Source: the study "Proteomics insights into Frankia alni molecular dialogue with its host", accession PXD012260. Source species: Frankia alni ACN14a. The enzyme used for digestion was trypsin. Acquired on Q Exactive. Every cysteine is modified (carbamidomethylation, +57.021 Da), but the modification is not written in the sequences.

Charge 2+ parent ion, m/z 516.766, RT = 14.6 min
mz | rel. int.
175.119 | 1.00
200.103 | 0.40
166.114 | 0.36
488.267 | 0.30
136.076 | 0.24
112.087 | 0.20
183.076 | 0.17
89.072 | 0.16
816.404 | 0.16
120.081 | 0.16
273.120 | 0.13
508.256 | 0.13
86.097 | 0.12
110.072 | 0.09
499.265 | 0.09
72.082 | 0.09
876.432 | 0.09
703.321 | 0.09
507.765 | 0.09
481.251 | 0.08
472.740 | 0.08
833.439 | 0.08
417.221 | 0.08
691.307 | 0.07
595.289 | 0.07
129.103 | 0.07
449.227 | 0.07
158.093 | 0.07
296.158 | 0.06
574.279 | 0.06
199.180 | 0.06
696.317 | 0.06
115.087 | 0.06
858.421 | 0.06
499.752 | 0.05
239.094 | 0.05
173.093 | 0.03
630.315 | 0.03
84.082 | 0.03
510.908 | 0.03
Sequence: AQLEEMRR
Conf.: 0.99
Also possible: none found
Molecular formula: C41H73N15O14S
Monoisotopic mass: 1031.5182 Da
Intensity explained: 55%
Cleavages seen: 4 of 7
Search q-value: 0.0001
From protein: Bacterial proteasome activator (FRAAL6599, Q0RBG4)
Taxon: Frankia alni
Precursor neutral mass: 1031.517 Da
Order not fixed by the main ion series: L3-E4, E5-R7
Peaks accounted for:
y1	175.12
b2	200.10
R-17 immonium	112.09
b2-17	183.08
y6-17	816.40
precursor-17^2	508.26
L/I immonium	86.10
y5-17	703.32
precursor-18^2	507.77
y7^2	481.25
y7-17^2	472.74
y6	833.44
y6^2	417.22
y1-17	158.09
y4^2	296.16
y4-17	574.28
b7	858.42